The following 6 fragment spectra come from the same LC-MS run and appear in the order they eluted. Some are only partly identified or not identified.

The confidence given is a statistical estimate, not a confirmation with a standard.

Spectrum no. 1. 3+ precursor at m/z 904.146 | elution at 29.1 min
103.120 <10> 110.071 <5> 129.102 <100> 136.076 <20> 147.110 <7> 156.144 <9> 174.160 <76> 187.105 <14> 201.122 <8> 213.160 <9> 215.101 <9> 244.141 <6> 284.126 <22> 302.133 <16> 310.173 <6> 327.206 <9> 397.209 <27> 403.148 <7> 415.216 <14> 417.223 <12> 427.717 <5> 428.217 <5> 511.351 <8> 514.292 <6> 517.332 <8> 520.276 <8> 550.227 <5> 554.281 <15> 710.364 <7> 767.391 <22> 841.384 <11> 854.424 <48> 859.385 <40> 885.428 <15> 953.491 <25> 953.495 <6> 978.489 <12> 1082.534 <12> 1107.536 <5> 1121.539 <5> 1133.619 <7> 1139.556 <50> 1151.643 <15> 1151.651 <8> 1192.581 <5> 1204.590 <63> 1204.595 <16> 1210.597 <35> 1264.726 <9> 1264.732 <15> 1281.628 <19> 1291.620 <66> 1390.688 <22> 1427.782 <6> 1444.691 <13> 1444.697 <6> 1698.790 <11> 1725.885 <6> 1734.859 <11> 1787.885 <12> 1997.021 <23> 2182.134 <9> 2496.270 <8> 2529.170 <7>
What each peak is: 1139.556 [y12], 854.424 [y9], 1210.597 [y13], 953.491 [y10], 1997.021 [y21], 767.391 [y8], 136.076 [immonium Y], 1281.628 [y14], 1151.643 [b12], 554.281 [y5], 885.428 [y19-NH3++], 1444.691 [y15], 417.223 [y4], 1082.534 [y11], 2182.134 [y23], 1264.726 [b13], 327.206 [b3], 213.160 [b2], 2496.270 [y26], 710.364 [y7], 310.173 [b3-NH3], 1427.782 [b14], 428.217 [internal-LNAE], 110.071 [immonium H], 1121.539 [y12-H2O], 427.717 [y9++], 1192.581 [y13-H2O]
Putative IDs:
- VLNAEGKPLATGIYAAGEVSGGVHGANR at M+2 (prob. 99%)
Backbone bonds with an ion: 16 of 27
Stretches of unproven order: V1-L2, A4-E5, G6-K7, P8-G12, G22-V23, G25-R28

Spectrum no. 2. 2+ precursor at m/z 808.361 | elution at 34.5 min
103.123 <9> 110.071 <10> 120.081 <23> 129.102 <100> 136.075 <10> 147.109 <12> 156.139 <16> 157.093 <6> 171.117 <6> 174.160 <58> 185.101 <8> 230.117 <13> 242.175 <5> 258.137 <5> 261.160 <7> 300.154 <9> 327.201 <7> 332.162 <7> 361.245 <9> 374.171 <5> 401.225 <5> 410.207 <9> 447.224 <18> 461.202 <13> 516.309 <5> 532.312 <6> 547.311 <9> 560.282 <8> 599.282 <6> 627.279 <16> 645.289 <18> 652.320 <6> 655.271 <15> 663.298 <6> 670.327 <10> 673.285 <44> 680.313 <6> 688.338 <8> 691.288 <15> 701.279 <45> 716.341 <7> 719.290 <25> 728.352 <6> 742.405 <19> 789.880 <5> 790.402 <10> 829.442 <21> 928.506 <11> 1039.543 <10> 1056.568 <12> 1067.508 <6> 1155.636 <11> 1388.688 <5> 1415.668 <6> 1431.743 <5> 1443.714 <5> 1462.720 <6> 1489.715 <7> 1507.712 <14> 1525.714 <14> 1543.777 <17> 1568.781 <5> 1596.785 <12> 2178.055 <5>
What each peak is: 129.102 [y1-H2O], 120.081 [immonium F], 261.160 [y2]
Putative IDs:
- KEEEGDKFDAM[+15.9949]GNK at M+2 (prob. 50%)

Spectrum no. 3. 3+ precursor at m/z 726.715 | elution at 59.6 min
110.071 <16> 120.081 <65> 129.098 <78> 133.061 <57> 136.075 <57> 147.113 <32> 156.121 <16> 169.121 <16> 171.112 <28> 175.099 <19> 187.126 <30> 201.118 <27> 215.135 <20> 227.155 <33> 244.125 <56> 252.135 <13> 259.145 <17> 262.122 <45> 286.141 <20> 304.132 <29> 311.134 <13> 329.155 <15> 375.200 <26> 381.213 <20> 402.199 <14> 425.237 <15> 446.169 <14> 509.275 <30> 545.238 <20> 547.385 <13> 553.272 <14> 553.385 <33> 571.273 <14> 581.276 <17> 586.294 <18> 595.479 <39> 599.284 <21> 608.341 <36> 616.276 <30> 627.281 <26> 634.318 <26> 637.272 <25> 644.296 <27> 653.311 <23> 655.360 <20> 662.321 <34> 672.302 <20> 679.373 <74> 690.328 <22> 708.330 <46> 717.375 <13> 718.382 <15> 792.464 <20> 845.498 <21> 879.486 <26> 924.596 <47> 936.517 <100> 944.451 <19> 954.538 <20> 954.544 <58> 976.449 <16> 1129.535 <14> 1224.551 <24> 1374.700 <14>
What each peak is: 936.517 [y9], 679.373 [y6], 136.075 [immonium Y], 608.341 [y5], 147.113 [y1], 509.275 [y4], 616.276 [b6], 879.486 [y8], 381.213 [y3], 792.464 [y7], 545.238 [b5], 944.451 [b10], 1129.535 [b13], 446.169 [b4]
Putative IDs:
- AGDW[+15.9949]VAISGAAGGLGSLAVQYAK (prob. 70%)

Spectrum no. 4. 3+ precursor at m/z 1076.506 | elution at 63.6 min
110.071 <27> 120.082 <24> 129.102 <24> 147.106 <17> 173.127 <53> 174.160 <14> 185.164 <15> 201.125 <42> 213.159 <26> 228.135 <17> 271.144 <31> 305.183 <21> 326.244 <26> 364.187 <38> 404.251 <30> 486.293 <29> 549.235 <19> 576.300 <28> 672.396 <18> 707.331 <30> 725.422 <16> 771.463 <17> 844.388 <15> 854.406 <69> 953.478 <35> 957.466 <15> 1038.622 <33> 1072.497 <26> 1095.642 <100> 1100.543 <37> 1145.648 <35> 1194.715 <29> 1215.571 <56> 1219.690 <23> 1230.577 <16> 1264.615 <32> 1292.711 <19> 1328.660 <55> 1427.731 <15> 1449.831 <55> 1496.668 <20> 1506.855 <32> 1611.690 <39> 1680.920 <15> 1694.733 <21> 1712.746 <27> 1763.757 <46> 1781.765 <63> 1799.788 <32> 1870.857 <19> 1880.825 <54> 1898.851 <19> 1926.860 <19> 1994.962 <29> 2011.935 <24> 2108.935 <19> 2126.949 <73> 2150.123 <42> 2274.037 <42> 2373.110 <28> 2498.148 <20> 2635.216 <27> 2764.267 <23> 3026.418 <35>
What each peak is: 2126.949 [b19], 854.406 [y8], 1781.765 [b16-H2O], 1215.571 [y11], 1328.660 [y12], 1880.825 [b17-H2O], 173.127 [a2], 201.125 [b2], 2274.037 [b20], 1611.690 [b14], 364.187 [b3], 1100.543 [y10], 953.478 [y9], 3026.418 [y27], 1799.788 [b16], 404.251 [y4], 707.331 [y7], 576.300 [y6], 2373.110 [b21], 2635.216 [y24], 110.071 [immonium H], 1712.746 [b15], 213.159 [internal-VL], 1072.497 [b9], 120.082 [immonium F], 2011.935 [b18], 129.102 [y1-H2O], 2764.267 [y25], 305.183 [y3], 1694.733 [b15-H2O], 2498.148 [y23], 1496.668 [b13], 1870.857 [a17], 2108.935 [b19-H2O], 1898.851 [b17], 1230.577 [b11], 844.388 [b7], 1427.731 [y13], 185.164 [internal-VL-CO], 957.466 [b8]
Putative IDs:
- TVYVEHDIDGTHEDTSVLDFVFMGDVGTK at M+1 (prob. 99%)
Backbone bonds with an ion: 22 of 28
Stretches of unproven order: T1-V2, G10-T11, H12-E13, G24-D25, G27-K29

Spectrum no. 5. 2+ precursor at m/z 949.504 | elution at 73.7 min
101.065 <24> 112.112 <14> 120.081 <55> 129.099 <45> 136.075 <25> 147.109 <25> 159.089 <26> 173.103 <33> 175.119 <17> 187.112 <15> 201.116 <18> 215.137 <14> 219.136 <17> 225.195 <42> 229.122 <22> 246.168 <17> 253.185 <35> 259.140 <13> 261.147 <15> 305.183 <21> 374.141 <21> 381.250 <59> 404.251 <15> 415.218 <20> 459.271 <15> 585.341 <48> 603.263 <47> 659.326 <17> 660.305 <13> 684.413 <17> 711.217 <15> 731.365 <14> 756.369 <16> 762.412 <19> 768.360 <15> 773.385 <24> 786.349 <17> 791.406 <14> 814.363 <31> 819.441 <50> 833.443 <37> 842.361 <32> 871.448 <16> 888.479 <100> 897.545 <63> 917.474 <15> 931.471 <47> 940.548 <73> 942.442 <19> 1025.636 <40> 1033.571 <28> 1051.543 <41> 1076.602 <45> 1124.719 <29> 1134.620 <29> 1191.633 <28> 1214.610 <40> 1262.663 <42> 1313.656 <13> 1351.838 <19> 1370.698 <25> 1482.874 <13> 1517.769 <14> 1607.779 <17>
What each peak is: 888.479 [y9], 381.250 [b3], 120.081 [immonium F], 585.341 [b5], 225.195 [a2], 1051.543 [y10], 1214.610 [y11], 136.075 [immonium Y], 1370.698 [y13], 684.413 [b6], 871.448 [y9-NH3], 1517.769 [y14], 112.112 [a1]
Putative IDs:
- [+26.0157]-LLQFGVYYPGSSVSLNK (prob. 40%)

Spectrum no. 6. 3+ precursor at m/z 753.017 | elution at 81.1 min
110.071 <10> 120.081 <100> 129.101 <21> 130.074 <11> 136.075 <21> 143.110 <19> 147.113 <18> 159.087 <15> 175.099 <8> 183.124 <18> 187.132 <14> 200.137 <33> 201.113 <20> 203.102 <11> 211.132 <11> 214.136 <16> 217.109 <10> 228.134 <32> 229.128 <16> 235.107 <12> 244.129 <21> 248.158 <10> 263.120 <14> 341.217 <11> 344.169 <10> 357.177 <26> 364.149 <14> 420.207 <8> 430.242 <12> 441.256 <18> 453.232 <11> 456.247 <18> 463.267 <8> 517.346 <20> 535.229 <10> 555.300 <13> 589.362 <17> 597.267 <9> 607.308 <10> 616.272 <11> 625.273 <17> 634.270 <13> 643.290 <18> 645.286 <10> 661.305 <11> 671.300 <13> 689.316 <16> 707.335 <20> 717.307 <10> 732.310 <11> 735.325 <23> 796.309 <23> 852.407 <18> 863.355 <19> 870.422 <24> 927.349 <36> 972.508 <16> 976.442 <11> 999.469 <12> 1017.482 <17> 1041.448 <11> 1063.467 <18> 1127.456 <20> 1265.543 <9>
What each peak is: 120.081 [immonium F], 927.349 [y8], 870.422 [b8], 796.309 [y7], 129.101 [y1-H2O], 1127.456 [y10], 863.355 [y8-CH4SO], 147.113 [y1], 852.407 [b8-H2O], 1063.467 [y10-CH4SO], 1017.482 [b9], 999.469 [b9-H2O], 453.232 [b4-NH3], 732.310 [y7-CH4SO], 248.158 [y2], 535.229 [y5], 420.207 [y4]
Putative IDs:
- QLLDIDDGFLSLMNM[+15.9949]DGDTK (prob. 90%)
Backbone bonds with an ion: 9 of 19
Stretches of unproven order: Q1-G8, S11-L12, N14-M15, G17-D18

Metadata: Digestion was done with trypsin.